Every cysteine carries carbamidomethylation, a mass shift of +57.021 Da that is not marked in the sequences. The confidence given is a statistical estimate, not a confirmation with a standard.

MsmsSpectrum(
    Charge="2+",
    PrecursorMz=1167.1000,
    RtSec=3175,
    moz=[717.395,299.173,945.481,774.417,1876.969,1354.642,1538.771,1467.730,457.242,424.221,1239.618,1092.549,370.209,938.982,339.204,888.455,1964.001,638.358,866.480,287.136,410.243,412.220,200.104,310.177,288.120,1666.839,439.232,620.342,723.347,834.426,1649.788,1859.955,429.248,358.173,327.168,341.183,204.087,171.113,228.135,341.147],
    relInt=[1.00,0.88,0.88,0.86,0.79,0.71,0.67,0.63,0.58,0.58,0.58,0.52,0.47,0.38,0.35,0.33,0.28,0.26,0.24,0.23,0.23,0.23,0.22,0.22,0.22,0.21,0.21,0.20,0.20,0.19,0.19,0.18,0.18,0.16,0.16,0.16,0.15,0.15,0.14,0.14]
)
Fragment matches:
m/z 310.177: y2
m/z 424.221: y3
m/z 620.342: y5
m/z 717.395: y6
m/z 774.417: y7
m/z 888.455: y8
m/z 945.481: y9
m/z 1092.549: y10
m/z 1239.618: y11
m/z 1354.642: y12
m/z 1467.730: y13
m/z 1538.771: y14
m/z 1666.839: y15
m/z 1876.969: y17
m/z 938.982: y17(2+)
m/z 1964.001: y18
m/z 171.113: b2
m/z 299.173: b3
m/z 370.209: b4
m/z 457.242: b5
m/z 866.480: b9
m/z 1649.788: y15-NH3
m/z 1859.955: y17-NH3
m/z 439.232: b5-H2O
m/z 429.248: a5
m/z 200.104: int QA
m/z 228.135: int VQ
m/z 287.136: int QAS
m/z 339.204: int PLQ
m/z 410.243: int PLQA
Matches: {"AVQASPLQALDFFGNGPPVNYK": 0.99}
Modifications: none | Calculated monoisotopic mass: 2332.1852 Da | Mass error: +0.1 ppm | Share of listed intensity explained: 88% | Measured neutral mass: 2332.185 Da | Residues the ladder does not order: A1-V2, P6-L7, P18-V19, Y21-K22

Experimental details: The sample derives from Homo sapiens. MS/MS fragmentation: HCD.